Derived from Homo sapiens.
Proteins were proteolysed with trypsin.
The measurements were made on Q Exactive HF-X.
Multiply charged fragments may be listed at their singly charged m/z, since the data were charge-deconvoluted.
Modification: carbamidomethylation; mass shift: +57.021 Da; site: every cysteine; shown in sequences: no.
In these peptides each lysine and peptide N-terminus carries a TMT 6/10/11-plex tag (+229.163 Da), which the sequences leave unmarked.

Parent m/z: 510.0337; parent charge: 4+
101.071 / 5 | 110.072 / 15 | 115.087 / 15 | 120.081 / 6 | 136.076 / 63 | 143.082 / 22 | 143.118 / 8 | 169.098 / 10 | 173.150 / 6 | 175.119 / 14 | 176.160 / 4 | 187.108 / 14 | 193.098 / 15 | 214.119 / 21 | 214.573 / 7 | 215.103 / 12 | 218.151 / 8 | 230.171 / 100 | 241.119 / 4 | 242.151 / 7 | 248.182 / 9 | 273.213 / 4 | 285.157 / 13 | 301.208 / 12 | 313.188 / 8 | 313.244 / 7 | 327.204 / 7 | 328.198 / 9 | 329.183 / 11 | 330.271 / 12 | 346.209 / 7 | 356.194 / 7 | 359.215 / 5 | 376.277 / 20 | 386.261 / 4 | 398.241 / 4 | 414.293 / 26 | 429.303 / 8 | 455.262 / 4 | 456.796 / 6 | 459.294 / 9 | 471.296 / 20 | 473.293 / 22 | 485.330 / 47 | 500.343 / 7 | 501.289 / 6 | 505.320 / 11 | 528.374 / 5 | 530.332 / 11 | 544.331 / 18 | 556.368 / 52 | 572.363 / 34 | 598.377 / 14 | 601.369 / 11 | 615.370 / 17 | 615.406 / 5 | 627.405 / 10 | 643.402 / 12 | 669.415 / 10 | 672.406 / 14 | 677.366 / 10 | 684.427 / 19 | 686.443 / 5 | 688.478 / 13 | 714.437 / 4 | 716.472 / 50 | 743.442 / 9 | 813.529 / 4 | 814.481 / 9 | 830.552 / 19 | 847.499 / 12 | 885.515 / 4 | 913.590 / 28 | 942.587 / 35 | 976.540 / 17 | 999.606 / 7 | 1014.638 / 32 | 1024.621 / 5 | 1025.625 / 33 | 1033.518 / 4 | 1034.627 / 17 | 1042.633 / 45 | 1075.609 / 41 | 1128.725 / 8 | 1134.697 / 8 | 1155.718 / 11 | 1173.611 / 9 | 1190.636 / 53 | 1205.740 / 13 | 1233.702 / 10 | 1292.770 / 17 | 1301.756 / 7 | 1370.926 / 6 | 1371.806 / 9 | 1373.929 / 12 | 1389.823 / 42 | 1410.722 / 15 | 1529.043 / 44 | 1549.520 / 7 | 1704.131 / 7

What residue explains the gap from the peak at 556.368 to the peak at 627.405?
Observed 71.037, residue mass 71.037, matched to alanine (A).

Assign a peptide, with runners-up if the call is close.
ALAAAGYDVEKNNSR (0.99)

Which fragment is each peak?
| m/z | ion |
|---|---|
| 136.076 | Imm-Y |
| 175.119 | y1 |
| 214.119 | int(AAA) |
| 230.171 | intact tag |
| 273.213 | a1 |
| 301.208 | b1 |
| 327.204 | int(LAAA) |
| 414.293 | b2 |
| 485.330 | b3 |
| 528.374 | a4 |
| 556.368 | b4 |
| 627.405 | b5 |
| 684.427 | b6 |
| 976.540 | y6 |
| 1075.609 | y7 |
| 1173.611 | y8-NH3 |
| 1190.636 | b10 |
| 1410.722 | y10 |

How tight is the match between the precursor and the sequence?
Computed m/z 510.0337, giving 0.0 ppm error.